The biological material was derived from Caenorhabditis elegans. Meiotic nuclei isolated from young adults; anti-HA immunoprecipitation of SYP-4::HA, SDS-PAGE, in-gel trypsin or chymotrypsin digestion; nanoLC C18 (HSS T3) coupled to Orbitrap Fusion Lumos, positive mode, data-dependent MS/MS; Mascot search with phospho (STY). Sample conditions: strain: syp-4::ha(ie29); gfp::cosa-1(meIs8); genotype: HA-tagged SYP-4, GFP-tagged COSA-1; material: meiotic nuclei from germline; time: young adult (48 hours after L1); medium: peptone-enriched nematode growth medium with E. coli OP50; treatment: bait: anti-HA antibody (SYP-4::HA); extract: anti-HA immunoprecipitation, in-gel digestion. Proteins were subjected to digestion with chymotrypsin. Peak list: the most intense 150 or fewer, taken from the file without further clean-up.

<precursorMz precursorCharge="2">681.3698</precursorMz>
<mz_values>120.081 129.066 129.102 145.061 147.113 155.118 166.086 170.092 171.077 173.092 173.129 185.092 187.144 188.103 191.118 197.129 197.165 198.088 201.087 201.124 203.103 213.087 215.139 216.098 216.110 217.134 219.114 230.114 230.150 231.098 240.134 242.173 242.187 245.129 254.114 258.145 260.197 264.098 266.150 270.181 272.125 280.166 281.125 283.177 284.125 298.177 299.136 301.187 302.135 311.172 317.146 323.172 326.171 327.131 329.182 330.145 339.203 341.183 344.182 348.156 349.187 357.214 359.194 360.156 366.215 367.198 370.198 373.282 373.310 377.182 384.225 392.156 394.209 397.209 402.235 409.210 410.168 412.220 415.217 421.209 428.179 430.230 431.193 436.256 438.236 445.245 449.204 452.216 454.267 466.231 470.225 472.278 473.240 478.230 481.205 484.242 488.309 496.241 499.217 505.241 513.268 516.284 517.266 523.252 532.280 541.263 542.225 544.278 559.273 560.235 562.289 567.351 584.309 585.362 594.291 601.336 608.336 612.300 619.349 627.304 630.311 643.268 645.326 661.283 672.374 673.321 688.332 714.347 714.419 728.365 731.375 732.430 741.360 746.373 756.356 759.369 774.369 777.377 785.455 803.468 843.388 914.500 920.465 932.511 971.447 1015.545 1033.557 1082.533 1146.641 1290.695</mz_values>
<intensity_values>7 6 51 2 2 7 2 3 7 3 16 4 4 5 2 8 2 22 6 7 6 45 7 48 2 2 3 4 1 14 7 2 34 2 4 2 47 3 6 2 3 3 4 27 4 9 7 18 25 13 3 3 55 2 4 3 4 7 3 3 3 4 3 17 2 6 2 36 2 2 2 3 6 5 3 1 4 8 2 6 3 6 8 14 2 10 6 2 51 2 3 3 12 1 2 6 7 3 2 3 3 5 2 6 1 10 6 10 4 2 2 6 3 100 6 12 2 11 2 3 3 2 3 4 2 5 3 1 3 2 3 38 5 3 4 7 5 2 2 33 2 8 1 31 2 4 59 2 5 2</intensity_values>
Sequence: AGSLTEAFPDLKL
Probability: 0.99
Competing matches: -
Mods: none; Precursor error: +0.9 ppm; Intensity explained: 71%; From protein: Nucleolar protein 56 (nol-56, Q21276); Organism: Caenorhabditis elegans; Stretches of unproven order: K12-L13
Annotated peaks: 120.081 imm(F); 129.066 b2+; 145.061 internal GS; 173.092 internal EA-CO; 173.129 internal SL-CO; 185.092 internal PD-CO; 187.144 internal LT-CO; 188.103 a3+; 191.118 internal AF-CO; 197.129 internal LT-H2O; 198.088 b3-H2O+; 201.087 internal EA; 201.124 internal SL; 203.103 internal TE-CO; 213.087 internal PD; 215.139 internal LT; 216.098 b3+; 217.134 internal FP-CO; 219.114 internal AF; 231.098 internal TE; 240.134 internal GSL-H2O; 242.187 y2-H2O+; 245.129 internal FP; 258.145 internal GSL; 260.197 y2+; 284.125 internal TEA-H2O; 301.187 a4+; 302.135 internal TEA; 311.172 b4-H2O+; 326.171 internal PDL; 329.182 b4+; 330.145 internal EAF-H2O; 344.182 internal LTE; 348.156 internal EAF; 357.214 internal DLK; 359.194 internal GSLT; 360.156 internal FPD; 373.282 y3+; 402.235 y7++; 412.220 b5-H2O+; 415.217 internal LTEA; 430.230 b5+; 431.193 internal AFPD; 449.204 internal TEAF; 454.267 internal PDLK; 473.240 internal FPDL; 488.309 y4+; 541.263 b6-H2O+; 559.273 b6+; 567.351 y5-H2O+; 585.362 y5+; 608.336 y11-H2O++; 612.300 b7-H2O+; 630.311 b7+; 714.419 y6-H2O+; 732.430 y6+; 759.369 b8-H2O+; 777.377 b8+; 785.455 y7-H2O+; 803.468 y7+; 914.500 y8-H2O+; 932.511 y8+; 971.447 b10-H2O+; 1015.545 y9-H2O+; 1033.557 y9+; 1146.641 y10+; 1290.695 y12+